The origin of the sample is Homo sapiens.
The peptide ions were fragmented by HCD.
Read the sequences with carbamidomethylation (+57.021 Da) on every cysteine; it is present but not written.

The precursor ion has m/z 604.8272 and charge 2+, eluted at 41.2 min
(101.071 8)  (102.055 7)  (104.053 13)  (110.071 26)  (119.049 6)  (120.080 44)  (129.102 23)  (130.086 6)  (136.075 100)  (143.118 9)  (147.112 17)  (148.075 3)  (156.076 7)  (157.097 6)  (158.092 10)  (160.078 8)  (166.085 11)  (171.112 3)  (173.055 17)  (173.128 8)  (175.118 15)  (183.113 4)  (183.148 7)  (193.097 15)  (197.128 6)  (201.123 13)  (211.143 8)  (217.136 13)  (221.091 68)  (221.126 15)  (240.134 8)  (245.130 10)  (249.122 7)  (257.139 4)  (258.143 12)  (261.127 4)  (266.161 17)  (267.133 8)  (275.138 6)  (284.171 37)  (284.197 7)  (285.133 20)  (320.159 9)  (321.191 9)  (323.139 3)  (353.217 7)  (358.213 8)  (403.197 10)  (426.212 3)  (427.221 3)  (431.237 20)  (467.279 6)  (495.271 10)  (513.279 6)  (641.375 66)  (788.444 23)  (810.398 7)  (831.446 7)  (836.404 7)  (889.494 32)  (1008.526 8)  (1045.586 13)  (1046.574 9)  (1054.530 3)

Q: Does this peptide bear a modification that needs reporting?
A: None.

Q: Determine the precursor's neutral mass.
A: 1207.640 Da. Working: subtract the proton mass 1.00728 from the m/z, then multiply by 2.

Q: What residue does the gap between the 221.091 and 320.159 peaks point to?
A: The two peaks differ by 99.068; this matches valine (V), residue mass 99.068.

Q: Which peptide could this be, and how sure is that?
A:
1. YGVTFPIFHK [99%]

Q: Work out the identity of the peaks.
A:
* 110.071 = imm(H)
* 120.080 = imm(F)
* 129.102 = y1-H2O
* 130.086 = y1-NH3
* 136.075 = imm(Y)
* 147.112 = y1
* 157.097 = internal GV
* 173.128 = internal VT-CO
* 183.113 = internal VT-H2O
* 183.148 = internal PI-CO
* 193.097 = a2
* 201.123 = internal VT
* 211.143 = internal PI
* 221.091 = b2
* 221.126 = internal TF-CO
* 240.134 = internal GVT-H2O
* 245.130 = internal FP
* 249.122 = internal TF
* 257.139 = internal FH-CO
* 258.143 = internal GVT
* 266.161 = y2-H2O
* 284.171 = y2
* 285.133 = internal FH
* 320.159 = b3
* 321.191 = y5++
* 358.213 = internal FPI
* 403.197 = b4-H2O
* 431.237 = y3
* 495.271 = internal PIFH
* 641.375 = y5
* 788.444 = y6
* 889.494 = y7
* 1045.586 = y9

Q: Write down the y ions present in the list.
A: y1, y2, y3, y5, y6, y7 and y9.

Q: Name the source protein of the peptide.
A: Probable glutathione peroxidase 8 (GPX8, Q8TED1), residues 130 to 139.

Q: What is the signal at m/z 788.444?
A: That's y6 at m/z 788.444, in other words the last 6 residues (FPIFHK), charge 1+.

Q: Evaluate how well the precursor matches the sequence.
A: The calculated m/z is 604.8268, so the error is +0.7 ppm.